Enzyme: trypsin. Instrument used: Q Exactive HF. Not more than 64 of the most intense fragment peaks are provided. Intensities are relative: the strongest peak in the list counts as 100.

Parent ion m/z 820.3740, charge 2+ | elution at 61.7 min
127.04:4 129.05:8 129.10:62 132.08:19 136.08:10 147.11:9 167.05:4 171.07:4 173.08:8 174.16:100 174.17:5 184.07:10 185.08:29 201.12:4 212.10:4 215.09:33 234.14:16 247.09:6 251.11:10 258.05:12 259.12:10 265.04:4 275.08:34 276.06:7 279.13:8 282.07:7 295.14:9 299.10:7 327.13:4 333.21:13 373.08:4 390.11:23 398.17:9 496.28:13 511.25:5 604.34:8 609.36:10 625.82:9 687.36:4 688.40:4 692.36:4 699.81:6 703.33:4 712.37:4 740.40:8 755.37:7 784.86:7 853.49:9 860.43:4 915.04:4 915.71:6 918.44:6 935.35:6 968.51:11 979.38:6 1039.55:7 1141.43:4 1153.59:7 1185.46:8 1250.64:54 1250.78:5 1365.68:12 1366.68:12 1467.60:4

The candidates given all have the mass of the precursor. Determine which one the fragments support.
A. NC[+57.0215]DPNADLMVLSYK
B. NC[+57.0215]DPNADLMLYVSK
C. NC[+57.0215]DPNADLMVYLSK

Pick B, NC[+57.0215]DPNADLMLYVSK. Number of matched b and y ions: 12 for A, 15 for B and 13 for C.

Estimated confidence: 0.99
Matched peaks: 129.10 is y1-H2O; 136.08 is immonium Y; 147.11 is y1; 234.14 is y2; 247.09 is a2; 258.05 is b2-NH3; 275.08 is b2; 333.21 is y3; 373.08 is b3-NH3; 390.11 is b3; 398.17 is internal DPNA; 496.28 is y4; 511.25 is internal PNADL; 609.36 is y5; 625.82 is y11++; 740.40 is y6; 853.49 is y7; 968.51 is y8; 1039.55 is y9; 1153.59 is y10; 1250.64 is y11; 1365.68 is y12; 1366.68 is y12 isotope